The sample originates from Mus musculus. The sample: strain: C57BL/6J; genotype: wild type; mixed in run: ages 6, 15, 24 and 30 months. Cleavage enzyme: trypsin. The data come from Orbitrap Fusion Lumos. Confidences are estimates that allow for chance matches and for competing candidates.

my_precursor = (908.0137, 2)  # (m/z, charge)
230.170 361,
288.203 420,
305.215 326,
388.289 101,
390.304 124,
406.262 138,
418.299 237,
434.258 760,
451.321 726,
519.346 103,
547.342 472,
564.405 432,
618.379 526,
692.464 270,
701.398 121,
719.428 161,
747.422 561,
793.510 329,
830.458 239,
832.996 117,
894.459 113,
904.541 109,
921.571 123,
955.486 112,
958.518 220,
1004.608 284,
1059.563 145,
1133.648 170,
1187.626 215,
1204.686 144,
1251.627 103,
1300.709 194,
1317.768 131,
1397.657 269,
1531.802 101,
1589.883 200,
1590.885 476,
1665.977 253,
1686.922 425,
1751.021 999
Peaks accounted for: 451.32 y1+, 564.41 y2+, 692.46 y3+, 793.51 y4+, 921.57 y5+, 434.26 b1+, 547.34 b2+, 618.38 b3+, 747.42 b4+, 894.46 b5+, 1251.63 b8+, 904.54 y5-NH3+, 1004.61 y6-CH4SO+, 1133.65 y7-CH4SO+, 1204.69 y8-CH4SO+, 1317.77 y9-CH4SO+, 830.46 b5-CH4SO+, 958.52 b6-CH4SO+, 1059.56 b7-CH4SO+, 1187.63 b8-CH4SO+, 1300.71 b9-CH4SO+, 406.26 a1+, 519.35 a2+, 719.43 a4+, 305.22 cleaved tag
Likeliest peptide: (tmtpro)-ELAEM(ox)QTQLK(tmtpro), 99%
Mods: a TMTpro tag on the N-terminus, oxidation on M5 and a TMTpro tag on K10
Precursor error: +1.3 ppm
Cleavages seen: 9 of 9
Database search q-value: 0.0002
From protein: Cingulin-like protein 1 (Cgnl1, Q6AW69)
Residues: 981-990
Organism: Mus musculus
Neutral mass: 1814.013 Da